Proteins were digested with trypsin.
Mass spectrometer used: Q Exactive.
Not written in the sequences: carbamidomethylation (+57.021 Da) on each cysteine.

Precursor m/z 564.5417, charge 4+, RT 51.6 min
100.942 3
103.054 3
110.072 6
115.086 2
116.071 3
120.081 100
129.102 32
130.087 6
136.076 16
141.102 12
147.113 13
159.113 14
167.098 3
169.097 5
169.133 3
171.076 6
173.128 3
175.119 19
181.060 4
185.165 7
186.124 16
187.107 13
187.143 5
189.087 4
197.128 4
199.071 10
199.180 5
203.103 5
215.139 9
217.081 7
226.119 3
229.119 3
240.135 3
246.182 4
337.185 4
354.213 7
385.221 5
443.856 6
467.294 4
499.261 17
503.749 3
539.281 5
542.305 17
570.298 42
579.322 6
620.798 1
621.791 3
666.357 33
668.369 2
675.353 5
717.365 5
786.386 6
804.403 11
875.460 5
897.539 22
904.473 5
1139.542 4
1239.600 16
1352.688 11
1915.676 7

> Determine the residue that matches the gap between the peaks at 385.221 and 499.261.
Here the gap is 114.040, a match for asparagine (N) with its residue mass of 114.043.

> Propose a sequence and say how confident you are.
RIDNAFSVLTDDNKSQLYR, probability 99%

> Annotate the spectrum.
- 120.08: F immonium
- 136.08: Y immonium
- 159.11: int SV-CO
- 169.10: int SV-H2O
- 175.12: y1
- 187.11: int SV
- 187.14: int LT-CO
- 189.09: int TD-CO
- 197.13: int LT-H2O
- 199.07: int TD-H2O
- 215.14: int LT
- 217.08: int TD
- 229.12: int ID
- 385.22: b3
- 499.26: b4
- 503.75: y8-NH3^2
- 542.31: a5
- 570.30: b5
- 579.32: y4
- 666.36: y5
- 717.37: b6
- 786.39: b7-H2O
- 804.40: b7
- 1239.60: y10
- 1352.69: y11